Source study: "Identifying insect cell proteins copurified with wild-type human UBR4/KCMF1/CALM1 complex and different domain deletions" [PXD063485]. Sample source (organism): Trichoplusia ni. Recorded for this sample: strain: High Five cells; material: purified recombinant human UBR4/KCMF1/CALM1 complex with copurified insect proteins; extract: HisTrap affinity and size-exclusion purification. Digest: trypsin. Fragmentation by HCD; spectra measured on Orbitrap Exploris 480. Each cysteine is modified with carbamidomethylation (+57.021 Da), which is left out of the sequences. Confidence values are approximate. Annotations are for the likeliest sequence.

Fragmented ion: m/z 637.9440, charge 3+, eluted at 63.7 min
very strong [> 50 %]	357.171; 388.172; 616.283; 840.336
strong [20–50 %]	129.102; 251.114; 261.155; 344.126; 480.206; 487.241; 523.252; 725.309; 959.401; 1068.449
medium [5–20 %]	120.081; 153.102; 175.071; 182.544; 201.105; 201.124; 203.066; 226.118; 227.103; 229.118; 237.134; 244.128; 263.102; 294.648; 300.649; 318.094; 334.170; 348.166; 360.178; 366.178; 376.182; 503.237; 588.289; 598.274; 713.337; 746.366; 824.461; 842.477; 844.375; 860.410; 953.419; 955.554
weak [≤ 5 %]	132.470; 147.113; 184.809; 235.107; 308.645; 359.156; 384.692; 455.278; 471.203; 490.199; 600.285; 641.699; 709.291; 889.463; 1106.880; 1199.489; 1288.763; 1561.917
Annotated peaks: 147.113 y1, 261.155 y2, 376.182 y3, 523.252 y4, 725.309 y6, 840.336 y7, 953.419 y8, 1068.449 y9, 1199.489 y10, 251.114 b2, 388.172 b3, 487.241 b4, 616.283 b5, 308.645 b5(2+), 713.337 b6, 357.171 b6(2+), 844.375 b7, 959.401 b8, 480.206 b8(2+), 129.102 y1-H2O, 359.156 y3-NH3, 598.274 b5-H2O, 348.166 b6-H2O(2+), 471.203 b8-H2O(2+), 360.178 a3, 588.289 a5, 175.071 internal DS-CO, 201.124 internal VE-CO, 203.066 internal DS, 227.103 internal EP, 229.118 internal VE, 235.107 internal DF-CO, 237.134 internal HV, 263.102 internal DF, 318.094 internal DSD, 344.126 internal PMD, 366.178 internal HVE, 503.237 internal HHVE, 120.081 imm(F)
Shortlist:
1. (ac)-AHHVEPMDIDSDFDNK (very strong)
Modified residues: acetylation on the N-terminus | Calculated mass: 1910.8105 Da | Cleavages seen: 13 of 15 | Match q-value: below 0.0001 | Source protein: Uncharacterized protein LOC113504913 (LOC113504913, A0A7E5WSE6) | Order taken from the database: A1-H2, S11-D12